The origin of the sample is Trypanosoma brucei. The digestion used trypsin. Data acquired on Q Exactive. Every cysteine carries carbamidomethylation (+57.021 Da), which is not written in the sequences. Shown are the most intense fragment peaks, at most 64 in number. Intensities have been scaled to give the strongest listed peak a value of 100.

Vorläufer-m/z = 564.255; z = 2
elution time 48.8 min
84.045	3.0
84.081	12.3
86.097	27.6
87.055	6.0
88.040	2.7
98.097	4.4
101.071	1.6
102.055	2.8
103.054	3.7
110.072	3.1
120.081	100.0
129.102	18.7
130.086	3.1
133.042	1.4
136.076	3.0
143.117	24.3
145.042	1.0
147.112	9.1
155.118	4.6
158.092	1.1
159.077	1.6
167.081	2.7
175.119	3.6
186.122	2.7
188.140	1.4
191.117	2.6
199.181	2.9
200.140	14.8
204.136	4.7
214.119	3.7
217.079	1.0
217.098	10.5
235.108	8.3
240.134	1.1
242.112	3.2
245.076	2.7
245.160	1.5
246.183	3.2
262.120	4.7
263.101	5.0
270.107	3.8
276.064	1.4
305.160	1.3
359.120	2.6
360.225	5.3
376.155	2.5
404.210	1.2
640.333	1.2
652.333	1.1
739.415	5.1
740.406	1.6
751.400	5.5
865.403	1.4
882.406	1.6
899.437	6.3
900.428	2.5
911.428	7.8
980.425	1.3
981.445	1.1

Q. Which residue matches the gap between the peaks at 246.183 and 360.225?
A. Here the gap is 114.042, a match for asparagine (N) with its residue mass of 114.043.

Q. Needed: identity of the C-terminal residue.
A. Residue: lysine (K).

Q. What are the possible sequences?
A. FDDENFNVK
Estimated probability: 98%

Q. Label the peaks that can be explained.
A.
mz,ion
147.112,y1
246.183,y2
360.225,y3
865.403,y7
980.425,y8
263.101,b2
129.102,y1-H2O
130.086,y1-NH3
235.108,a2
359.120,int. DEN
84.045,imm E-H2O
84.081,imm K-NH3
87.055,imm N
88.040,imm D
102.055,imm E
120.081,imm F

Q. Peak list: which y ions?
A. y1, y2, y3, y7 and y8.

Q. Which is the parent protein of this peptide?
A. Peptidyl-prolyl cis-trans isomerase (Tb07.26A24.370, Q57X93), residues 92 to 100.

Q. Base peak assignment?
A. Identity of m/z 120.081: imm F - the immonium ion of phenylalanine.